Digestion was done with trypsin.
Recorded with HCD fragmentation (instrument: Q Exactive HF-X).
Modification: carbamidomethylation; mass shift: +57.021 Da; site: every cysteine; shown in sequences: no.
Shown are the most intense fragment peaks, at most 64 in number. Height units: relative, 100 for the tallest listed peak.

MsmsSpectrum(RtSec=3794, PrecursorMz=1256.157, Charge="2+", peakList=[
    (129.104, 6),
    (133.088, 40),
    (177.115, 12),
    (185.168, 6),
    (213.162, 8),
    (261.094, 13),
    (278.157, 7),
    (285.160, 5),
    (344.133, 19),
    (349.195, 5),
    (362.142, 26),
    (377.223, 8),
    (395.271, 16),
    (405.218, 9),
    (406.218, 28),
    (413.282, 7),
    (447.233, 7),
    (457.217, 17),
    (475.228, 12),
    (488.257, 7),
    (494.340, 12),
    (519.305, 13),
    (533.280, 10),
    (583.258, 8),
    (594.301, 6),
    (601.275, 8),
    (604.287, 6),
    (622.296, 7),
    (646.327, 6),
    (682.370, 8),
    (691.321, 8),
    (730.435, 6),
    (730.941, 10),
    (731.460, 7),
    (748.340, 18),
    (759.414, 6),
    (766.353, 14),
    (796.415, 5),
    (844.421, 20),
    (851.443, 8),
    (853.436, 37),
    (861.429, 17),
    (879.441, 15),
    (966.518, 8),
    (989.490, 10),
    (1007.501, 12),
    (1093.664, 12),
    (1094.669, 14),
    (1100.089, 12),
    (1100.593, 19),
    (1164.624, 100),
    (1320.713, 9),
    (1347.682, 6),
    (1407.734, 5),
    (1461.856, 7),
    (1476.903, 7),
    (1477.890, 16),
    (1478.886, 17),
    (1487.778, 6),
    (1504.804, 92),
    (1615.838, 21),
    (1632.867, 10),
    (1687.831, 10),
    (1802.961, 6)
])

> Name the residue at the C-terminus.
K (lysine).

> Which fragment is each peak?
m/z 278.157: y2 +MK
m/z 349.195: y3 +A
m/z 406.218: y4 +G
m/z 519.305: y5 +I
m/z 682.370: y6 +Y
m/z 796.415: y7 +N
m/z 853.436: y8 +G
m/z 966.518: y9 +I
m/z 1164.624: y11 +PT
m/z 1320.713: y13 +GV
m/z 1407.734: y14 +S
m/z 1504.804: y15 +P
m/z 1632.867: y16 +Q
m/z 1802.961: y18 +GI
m/z 261.094: b2 +ME
m/z 362.142: b3 +T
m/z 475.228: b4 +I
m/z 622.296: b5 +F
m/z 766.353: b7 +SG
m/z 879.441: b8 +I
m/z 1007.501: b9 +Q
m/z 1347.682: b13
m/z 129.104: y1-H2O
m/z 1487.778: y15-NH3
m/z 1615.838: y16-NH3
m/z 344.133: b3-H2O
m/z 457.217: b4-H2O
m/z 604.287: b5-H2O
m/z 691.321: b6-H2O
m/z 748.340: b7-H2O
m/z 861.429: b8-H2O
m/z 989.490: b9-H2O
m/z 447.233: a4
m/z 594.301: a5
m/z 851.443: a8
m/z 285.160: internal IGN
m/z 405.218: internal IFSG
m/z 646.327: internal PTIGNY

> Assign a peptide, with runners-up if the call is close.
METIFSGIQPSGVPTIGNYIGAMK, 0.99

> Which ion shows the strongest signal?
The peak at m/z 1164.624 is the ion y11, which here means the last 11 residues (PTIGNYIGAMK), charge 1+.

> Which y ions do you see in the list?
y2, y3, y4, y5, y6, y7, y8, y9, y11, y13, y14, y15, y16 and y18.

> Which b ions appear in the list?
b2, b3, b4, b5, b7, b8, b9 and b13.

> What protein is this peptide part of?
Tryptophan--tRNA ligase (trpS, A0AAW8RB29, Carnobacterium divergens), residues 1 to 24.